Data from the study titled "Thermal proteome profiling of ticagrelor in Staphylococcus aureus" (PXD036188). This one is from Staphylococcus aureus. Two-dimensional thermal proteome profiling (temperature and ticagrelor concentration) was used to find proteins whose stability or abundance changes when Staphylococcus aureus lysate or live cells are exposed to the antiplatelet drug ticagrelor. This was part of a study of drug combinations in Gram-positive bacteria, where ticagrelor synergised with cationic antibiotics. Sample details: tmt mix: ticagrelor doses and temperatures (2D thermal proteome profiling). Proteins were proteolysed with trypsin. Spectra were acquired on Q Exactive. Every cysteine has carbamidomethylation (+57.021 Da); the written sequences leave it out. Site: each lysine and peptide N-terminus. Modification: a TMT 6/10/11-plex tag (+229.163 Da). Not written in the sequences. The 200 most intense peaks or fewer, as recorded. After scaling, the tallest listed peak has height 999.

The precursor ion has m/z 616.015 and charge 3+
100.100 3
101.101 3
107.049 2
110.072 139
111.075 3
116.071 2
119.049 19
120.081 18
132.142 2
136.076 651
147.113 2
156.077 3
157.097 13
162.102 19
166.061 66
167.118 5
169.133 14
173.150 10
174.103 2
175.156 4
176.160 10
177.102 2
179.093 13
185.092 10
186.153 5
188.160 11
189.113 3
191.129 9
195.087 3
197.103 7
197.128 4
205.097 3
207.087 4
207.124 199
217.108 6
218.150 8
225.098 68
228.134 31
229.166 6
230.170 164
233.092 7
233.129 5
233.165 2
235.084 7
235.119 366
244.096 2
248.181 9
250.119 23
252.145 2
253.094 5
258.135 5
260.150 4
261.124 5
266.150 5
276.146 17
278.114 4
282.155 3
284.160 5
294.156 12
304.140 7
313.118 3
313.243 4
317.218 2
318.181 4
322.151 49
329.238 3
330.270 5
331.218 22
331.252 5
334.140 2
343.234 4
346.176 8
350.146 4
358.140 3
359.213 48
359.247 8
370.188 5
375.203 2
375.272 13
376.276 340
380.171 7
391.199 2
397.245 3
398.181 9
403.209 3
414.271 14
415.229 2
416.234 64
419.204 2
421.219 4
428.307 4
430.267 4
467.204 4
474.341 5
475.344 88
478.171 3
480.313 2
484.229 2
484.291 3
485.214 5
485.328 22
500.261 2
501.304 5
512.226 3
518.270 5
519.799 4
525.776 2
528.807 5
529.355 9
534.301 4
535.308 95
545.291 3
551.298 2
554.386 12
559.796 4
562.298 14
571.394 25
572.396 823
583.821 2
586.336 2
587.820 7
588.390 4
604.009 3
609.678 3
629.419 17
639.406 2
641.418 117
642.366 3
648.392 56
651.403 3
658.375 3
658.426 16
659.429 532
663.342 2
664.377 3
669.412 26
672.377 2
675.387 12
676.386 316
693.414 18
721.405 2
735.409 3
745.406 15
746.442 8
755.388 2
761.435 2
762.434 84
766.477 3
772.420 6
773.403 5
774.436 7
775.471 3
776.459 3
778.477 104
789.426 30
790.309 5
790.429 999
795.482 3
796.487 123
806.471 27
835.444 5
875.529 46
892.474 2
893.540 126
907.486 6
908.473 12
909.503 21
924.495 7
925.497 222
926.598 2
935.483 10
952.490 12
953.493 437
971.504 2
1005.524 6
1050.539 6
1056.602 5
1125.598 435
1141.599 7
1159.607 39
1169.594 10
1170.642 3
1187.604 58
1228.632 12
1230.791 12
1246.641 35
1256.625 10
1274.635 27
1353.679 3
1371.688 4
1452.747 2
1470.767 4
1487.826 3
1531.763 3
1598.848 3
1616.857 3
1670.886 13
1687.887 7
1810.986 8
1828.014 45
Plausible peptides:
- EGFINYPHSPVK, probability 0.99
PTMs: only the fixed ones; Elemental formula: C81[13C]8H134N18[15N]2O22; Matched intensity: 83%; From protein: Acetate kinase (ackA, Q931P6); Protein positions: 366-377; Measured neutral mass: 1845.023 Da; Order not fixed by the main ion series: none
Peak identities:
* 790.429 = b5
* 572.396 = y3
* 136.076 = immonium Y
* 659.429 = y4
* 953.493 = b6
* 235.119 = internal-PH
* 376.276 = y1
* 676.386 = b4
* 925.497 = a6
* 207.124 = internal-PH-CO
* 230.170 = tag ion
* 110.072 = immonium H
* 893.540 = y6
* 796.487 = y5
* 641.418 = y4-H2O
* 778.477 = y5-H2O
* 535.308 = a3
* 475.344 = y2
* 762.434 = a5
* 225.098 = internal-HS
* 416.234 = b2
* 1187.604 = b8
* 648.392 = a4
* 322.151 = internal-PHS
* 359.213 = b1
* 875.529 = y6-H2O
* 1159.607 = a8
* 1246.641 = a9
* 228.134 = internal-IN
* 1274.635 = b9
* 250.119 = internal-NY-CO
* 331.218 = a1
* 120.081 = immonium F
* 169.133 = internal-PV-CO
* 157.097 = internal-SP-CO
* 554.386 = y3-H2O
* 185.092 = internal-SP
* 935.483 = b6-H2O
* 1169.594 = b8-H2O
* 1256.625 = b9-H2O
* 398.181 = internal-YPH
* 359.247 = y1-NH3
* 304.140 = internal-PHS-H2O
* 197.103 = internal-HS-CO
* 772.420 = b5-H2O
* 1050.539 = b7
* 266.150 = internal-SPV-H2O
* 233.129 = internal-YP-CO
* 284.160 = internal-SPV
* 261.124 = internal-YP
* 518.270 = internal-PHSPV
* 1056.602 = y7
* 528.807 = y7^2+
* 485.214 = internal-YPHS
* 773.403 = b5-NH3
* 278.114 = internal-NY
* 1371.688 = b10
* 1470.767 = b11
* 197.128 = internal-PV
* 318.181 = internal-GFI
* 421.219 = internal-HSPV
* 519.799 = y7-H2O^2+
* 207.087 = internal-HS-H2O
* 545.291 = b3-H2O
* 205.097 = internal-GF
* 1487.826 = y11
* 111.075 = immonium H isotope
* 1170.642 = y8
* 512.226 = internal-NYPH
* 735.409 = y11-H2O^2+
* 658.375 = b4-H2O
* 1353.679 = b10-H2O
* 642.366 = y9^2+
* 177.102 = internal-GF-CO
* 419.204 = internal-PHSP
* 375.203 = internal-FIN
* 391.199 = internal-INY
* 1452.747 = b11-H2O